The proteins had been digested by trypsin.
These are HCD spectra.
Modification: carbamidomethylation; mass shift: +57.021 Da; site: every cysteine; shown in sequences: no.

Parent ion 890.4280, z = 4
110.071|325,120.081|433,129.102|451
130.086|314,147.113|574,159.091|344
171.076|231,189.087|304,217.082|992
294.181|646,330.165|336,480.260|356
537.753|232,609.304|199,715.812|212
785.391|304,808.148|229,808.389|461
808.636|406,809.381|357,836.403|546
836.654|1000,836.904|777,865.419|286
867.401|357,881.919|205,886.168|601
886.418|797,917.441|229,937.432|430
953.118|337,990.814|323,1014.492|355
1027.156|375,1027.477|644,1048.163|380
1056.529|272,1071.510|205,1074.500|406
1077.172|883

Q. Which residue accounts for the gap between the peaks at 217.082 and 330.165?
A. Taking the difference yields 113.083, in agreement with leucine or isoleucine (L/I), residue mass 113.084.

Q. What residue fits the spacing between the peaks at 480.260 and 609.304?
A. Taking the difference yields 129.044, in agreement with glutamate (E), residue mass 129.043.

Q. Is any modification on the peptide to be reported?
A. Nope.

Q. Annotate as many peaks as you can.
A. {"110.071": "imm(H)", "120.081": "imm(F)", "129.102": "y1-H2O", "130.086": "y1-NH3", "147.113": "y1", "159.091": "imm(W)", "189.087": "a2", "217.082": "b2", "294.181": "y2", "330.165": "b3", "480.260": "y3", "537.753": "y8++", "609.304": "y4", "715.812": "y11-NH3++", "785.391": "b21+++", "809.381": "y6", "836.403": "y28++++", "836.654": "y28++++ M+1", "836.904": "y28++++ M+2", "867.401": "y21+++", "886.168": "prec-NH3++++", "886.418": "prec-NH3++++ M+1", "917.441": "b24+++", "937.432": "y7", "953.118": "y23+++", "990.814": "y24+++", "1014.492": "y25+++", "1027.156": "b27+++", "1048.163": "y26+++", "1056.529": "b19++", "1074.500": "y8", "1077.172": "y27+++"}

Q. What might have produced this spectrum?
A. TDISTALKEIRSQLESHSDQNMHQAEEWFK
Chance of being right: 99%